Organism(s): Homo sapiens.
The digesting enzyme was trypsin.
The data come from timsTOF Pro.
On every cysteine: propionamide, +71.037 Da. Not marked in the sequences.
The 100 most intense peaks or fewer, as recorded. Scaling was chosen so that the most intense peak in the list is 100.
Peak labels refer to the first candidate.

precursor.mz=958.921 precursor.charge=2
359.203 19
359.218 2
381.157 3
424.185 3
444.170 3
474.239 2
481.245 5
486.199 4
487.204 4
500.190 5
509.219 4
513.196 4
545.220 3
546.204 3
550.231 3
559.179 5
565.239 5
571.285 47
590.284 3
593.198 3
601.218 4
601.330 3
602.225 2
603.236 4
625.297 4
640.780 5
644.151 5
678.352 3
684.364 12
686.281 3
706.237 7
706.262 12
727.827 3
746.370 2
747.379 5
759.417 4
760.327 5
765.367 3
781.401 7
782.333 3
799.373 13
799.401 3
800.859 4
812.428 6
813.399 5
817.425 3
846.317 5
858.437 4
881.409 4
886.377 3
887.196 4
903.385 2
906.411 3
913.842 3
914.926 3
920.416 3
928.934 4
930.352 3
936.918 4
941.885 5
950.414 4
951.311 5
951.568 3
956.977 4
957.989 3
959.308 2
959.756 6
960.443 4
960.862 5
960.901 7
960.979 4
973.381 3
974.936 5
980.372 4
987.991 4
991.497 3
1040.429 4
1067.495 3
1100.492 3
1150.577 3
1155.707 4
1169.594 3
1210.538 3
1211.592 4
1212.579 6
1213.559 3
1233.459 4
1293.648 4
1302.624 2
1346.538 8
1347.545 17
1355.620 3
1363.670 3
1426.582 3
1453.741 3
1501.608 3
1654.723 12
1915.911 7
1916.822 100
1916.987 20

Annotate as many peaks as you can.
y3 +PSR = 359.203; y4 +D = 474.239; y5 +P = 571.285; y6 +L = 684.364; y8 +GA = 812.428; y11 +PCQ = 1211.592; y14++ +PCD = 799.373; y15 +G = 1654.723; b6 = 706.262; b11 = 1233.459; b12 +L = 1346.538; b13-NH3 = 1426.582; parent-NH3++ = 950.414; parent = 1916.822

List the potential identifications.
FDGPCDPCQGALPDPSR - 0.99

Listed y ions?
y3, y4, y5, y6, y8, y11, y14 and y15.

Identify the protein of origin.
Agrin (AGRN, O00468), residues 313 to 329.

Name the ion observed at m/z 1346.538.
For m/z 1346.538, the assignment is b12: the first 12 residues (FDGPCDPCQGAL), charge 1+.